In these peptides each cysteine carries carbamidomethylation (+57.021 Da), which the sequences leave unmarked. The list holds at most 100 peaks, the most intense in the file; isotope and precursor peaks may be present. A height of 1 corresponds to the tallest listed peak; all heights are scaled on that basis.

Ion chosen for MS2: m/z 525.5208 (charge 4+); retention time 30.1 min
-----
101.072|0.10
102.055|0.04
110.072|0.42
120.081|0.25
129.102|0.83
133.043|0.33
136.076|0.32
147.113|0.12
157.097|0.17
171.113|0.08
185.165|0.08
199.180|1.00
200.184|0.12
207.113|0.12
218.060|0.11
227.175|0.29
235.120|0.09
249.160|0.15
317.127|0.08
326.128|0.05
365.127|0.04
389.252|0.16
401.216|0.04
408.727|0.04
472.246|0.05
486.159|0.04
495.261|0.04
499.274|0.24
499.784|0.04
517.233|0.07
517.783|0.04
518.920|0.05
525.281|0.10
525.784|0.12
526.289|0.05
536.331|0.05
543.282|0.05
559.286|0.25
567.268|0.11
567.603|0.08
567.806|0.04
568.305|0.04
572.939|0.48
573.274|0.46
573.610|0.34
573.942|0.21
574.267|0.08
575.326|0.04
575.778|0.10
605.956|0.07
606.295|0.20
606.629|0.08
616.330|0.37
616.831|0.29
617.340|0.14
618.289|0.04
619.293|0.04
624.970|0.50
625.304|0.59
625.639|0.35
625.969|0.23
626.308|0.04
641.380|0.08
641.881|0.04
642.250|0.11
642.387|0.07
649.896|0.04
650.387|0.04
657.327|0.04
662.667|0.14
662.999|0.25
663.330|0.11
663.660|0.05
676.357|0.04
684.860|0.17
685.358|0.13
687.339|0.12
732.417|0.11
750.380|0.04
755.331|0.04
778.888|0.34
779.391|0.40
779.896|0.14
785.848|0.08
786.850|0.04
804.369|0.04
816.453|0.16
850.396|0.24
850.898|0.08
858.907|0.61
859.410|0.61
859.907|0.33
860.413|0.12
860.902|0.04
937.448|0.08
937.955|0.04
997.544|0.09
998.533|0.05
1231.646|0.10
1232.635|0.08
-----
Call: ILGVCGMHPHHQETLKKN 99%
Modifications: only the fixed ones
Molecular formula: C90H147N29O25S2
Calculated mass: 2098.0564 Da
Mass error: -1.1 ppm
Bond coverage: 12 of 17
Source protein: Caspase-2 (CASP2, P42575)
Position in protein: 26-43
Observed mass: 2098.054 Da
What each peak is: 101.072 (imm(Q)), 102.055 (imm(E)), 110.072 (imm(H)), 129.102 (GV-CO internal), 133.043 (imm(C(cam))), 157.097 (GV internal), 171.113 (LG internal), 199.180 (a2), 200.184 (a2 isotope), 218.060 (CG internal), 227.175 (b2), 235.120 (HP internal), 317.127 (GVC internal), 326.128 (GMH internal), 389.252 (y3), 486.159 (CGMH internal), 499.274 (y8(2+)), 559.286 (y9-NH3(2+)), 567.806 (y9(2+)), 568.305 (y9(2+) isotope), 572.939 (y14(3+)), 573.274 (y14(3+) isotope), 573.610 (y14(3+) 2nd isotope), 573.942 (y14(3+) 3rd isotope), 605.956 (y15(3+)), 616.330 (y10(2+)), 616.831 (y10(2+) isotope), 624.970 (y16(3+)), 625.304 (y16(3+) isotope), 625.639 (y16(3+) 2nd isotope), 625.969 (y16(3+) 3rd isotope), 662.667 (y17(3+)), 662.999 (y17(3+) isotope), 663.330 (y17(3+) 2nd isotope), 663.660 (y17(3+) 3rd isotope), 684.860 (y11(2+)), 685.358 (y11(2+) isotope), 732.417 (y6), 750.380 (y12(2+)), 778.888 (y13(2+)), 779.391 (y13(2+) isotope), 779.896 (y13(2+) 2nd isotope), 850.396 (b8-H2O), 858.907 (y14(2+)), 859.410 (y14(2+) isotope), 859.907 (y14(2+) 2nd isotope), 860.413 (y14(2+) 3rd isotope), 997.544 (y8), 1231.646 (y10)

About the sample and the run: Organism of origin: Homo sapiens. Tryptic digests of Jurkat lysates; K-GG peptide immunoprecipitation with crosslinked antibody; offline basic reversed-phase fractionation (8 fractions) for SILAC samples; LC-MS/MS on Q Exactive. Precursor fragmentation: HCD.